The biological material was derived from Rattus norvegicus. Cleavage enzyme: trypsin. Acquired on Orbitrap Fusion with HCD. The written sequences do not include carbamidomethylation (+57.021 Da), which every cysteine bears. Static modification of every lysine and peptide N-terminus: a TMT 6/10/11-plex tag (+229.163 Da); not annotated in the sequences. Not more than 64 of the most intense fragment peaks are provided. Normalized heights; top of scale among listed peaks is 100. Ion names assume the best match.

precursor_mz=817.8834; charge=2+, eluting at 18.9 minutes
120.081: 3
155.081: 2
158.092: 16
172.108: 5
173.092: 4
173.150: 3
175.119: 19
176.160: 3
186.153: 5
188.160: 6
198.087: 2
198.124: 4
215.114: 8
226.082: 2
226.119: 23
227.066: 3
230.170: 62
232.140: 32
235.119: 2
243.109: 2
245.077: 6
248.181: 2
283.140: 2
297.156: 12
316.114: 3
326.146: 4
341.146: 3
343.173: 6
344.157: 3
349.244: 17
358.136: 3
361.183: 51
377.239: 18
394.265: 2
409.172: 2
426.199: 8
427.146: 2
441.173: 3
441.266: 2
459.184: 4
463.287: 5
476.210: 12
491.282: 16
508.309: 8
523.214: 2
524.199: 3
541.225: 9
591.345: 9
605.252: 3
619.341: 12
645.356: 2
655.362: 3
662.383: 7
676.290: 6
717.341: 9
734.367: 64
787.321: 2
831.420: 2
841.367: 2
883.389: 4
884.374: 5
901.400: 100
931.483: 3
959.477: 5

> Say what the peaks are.
175.12: y1; 232.14: y2; 361.18: y3; 476.21: y4; 605.25: y5; 676.29: y6; 901.40: y8; 377.24: b1; 491.28: b2; 619.34: b3; 734.37: b4; 831.42: b5; 959.48: b6; 158.09: y1-NH3; 215.11: y2-NH3; 343.17: y3-H2O; 344.16: y3-NH3; 459.18: y4-NH3; 787.32: y7-NH3; 883.39: y8-H2O; 884.37: y8-NH3; 717.34: b4-NH3; 349.24: a1; 463.29: a2; 591.35: a3; 931.48: a6; 198.12: internal PQ-CO; 226.12: internal PQ; 227.07: internal ED-H2O; 243.11: internal NQ; 245.08: internal ED; 297.16: internal PQA; 316.11: internal AED; 341.15: internal QDP; 358.14: internal NQD; 426.20: internal PQAE; 541.23: internal PQAED; 120.08: F immonium; 230.17: whole tag

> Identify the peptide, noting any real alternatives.
FNQDPQAEDEGR - 0.99

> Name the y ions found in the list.
y1, y2, y3, y4, y5, y6 and y8.